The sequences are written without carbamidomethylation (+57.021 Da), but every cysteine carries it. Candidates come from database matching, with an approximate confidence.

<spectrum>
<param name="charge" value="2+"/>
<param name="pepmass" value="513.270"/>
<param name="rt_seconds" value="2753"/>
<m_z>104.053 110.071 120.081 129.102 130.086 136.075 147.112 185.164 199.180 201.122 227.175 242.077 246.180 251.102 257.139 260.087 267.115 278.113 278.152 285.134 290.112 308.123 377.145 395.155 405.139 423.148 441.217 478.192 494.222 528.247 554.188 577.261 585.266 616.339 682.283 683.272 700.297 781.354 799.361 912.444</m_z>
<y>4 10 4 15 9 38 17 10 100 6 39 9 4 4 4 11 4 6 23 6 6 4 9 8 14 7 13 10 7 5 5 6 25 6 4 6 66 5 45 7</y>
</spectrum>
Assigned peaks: y1 at 147.112 | y2 at 278.152 | y3 at 441.217 | y4 at 528.247 | y5 at 585.266 | y6 at 700.297 | y7 at 799.361 | y8 at 912.444 | b2 at 227.175 | y1-18 at 129.102 | y1-17 at 130.086 | y6-18 at 682.283 | y6-17 at 683.272 | y7-18 at 781.354 | a2 at 199.180 | internal-N[+0.9840]GS-18 at 242.077 | internal-SY at 251.102 | internal-N[+0.9840]GS at 260.087 | internal-GSY-18 at 290.112 | internal-GSY at 308.123 | internal-N[+0.9840]GSY at 423.148 | immonium M at 104.053 | immonium Y at 136.075
Putative peptide: ILVN[+0.9840]GSYMK [high, 99%]
PTMs: deamidation on N4; Monoisotopic mass: 1024.5263 Da; Intensity explained: 79%; Bond coverage: 8 of 8; Protein: Inosine-5'-monophosphate dehydrogenase (HMPREF9195_00838, A0AA87TFB7); Protein positions: 395-403

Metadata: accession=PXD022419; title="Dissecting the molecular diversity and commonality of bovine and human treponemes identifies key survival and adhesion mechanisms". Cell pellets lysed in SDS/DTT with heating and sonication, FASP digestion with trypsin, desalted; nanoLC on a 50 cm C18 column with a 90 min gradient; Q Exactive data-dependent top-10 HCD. Sample conditions: material: cell pellet. The proteins were cleaved with trypsin. The data come from Q Exactive.